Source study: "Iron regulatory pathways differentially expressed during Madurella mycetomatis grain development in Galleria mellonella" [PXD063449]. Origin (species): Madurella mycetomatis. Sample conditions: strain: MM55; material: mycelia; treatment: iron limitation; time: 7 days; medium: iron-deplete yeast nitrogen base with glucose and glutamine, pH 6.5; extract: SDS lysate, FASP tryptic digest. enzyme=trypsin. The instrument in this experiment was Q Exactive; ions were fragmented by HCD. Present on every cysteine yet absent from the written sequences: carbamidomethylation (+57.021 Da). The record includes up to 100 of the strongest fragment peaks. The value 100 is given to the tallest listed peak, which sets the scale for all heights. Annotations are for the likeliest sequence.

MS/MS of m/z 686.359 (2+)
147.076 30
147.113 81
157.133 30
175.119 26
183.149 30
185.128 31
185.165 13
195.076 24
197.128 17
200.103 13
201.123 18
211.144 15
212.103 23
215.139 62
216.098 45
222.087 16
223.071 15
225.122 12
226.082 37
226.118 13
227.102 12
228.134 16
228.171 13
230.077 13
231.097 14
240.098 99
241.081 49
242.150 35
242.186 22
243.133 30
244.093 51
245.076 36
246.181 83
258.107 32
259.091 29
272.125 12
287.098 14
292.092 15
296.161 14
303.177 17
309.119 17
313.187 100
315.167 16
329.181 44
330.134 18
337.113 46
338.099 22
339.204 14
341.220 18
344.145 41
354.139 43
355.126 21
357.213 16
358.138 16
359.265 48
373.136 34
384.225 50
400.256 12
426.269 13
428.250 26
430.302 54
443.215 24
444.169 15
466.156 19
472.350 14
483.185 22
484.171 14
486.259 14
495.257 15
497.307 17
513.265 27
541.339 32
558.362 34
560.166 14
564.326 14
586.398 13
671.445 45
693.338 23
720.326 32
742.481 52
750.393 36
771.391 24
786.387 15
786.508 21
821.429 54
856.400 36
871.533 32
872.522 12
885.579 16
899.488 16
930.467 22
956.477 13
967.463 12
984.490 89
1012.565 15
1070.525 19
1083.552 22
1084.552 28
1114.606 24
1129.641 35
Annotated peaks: y(1)+ +K at 147.11; y(2)+ +V at 246.18; y(3)+ +I at 359.27; y(4)+ +A at 430.30; y(5)+ +Q at 558.36; y(6)+ +L at 671.45; y(7)+ +A at 742.48; y(8)+ +E at 871.53; y(10)+ +NE at 1114.61; b(2)+ +EQ at 258.11; y(2)-H2O+ at 228.17; y(5)-NH3+ at 541.34; b(2)-H2O+ at 240.10; b(2)-NH3+ at 241.08; b(3)-H2O+ at 354.14; b(3)-NH3+ at 355.13; b(4)-H2O+ at 483.19; b(4)-NH3+ at 484.17; int(ALQ) at 313.19; int(NEE) at 373.14; int(ALQA) at 384.23; int(LQAI) at 426.27; int(EEAL) at 443.22; int(NEEA) at 444.17
Likeliest peptide: EQNEEALQAIVK
Confidence: secure
Lower-ranked matches: none in contention
Elemental formula: C58H98N16O22 | Theoretical neutral mass: 1370.7042 Da | Share of listed intensity explained: 36% | From protein: Eukaryotic translation initiation factor 3 subunit M (MMYC01_205045, A0A175W2W9) | Protein positions: 145-156 | Residues whose order the peaks leave open: E1-Q2, N3-E4
Further peaks fit a co-eluting peptide: IEEELGDNAVYAGENFRK, 3+, precursor 685.33. Ions: b(2)+ at 243.13; y(4)+ at 564.33; y(6)+ at 750.39; y(7)+ at 821.43; y(8)+ at 984.49; y(9)+ at 1083.55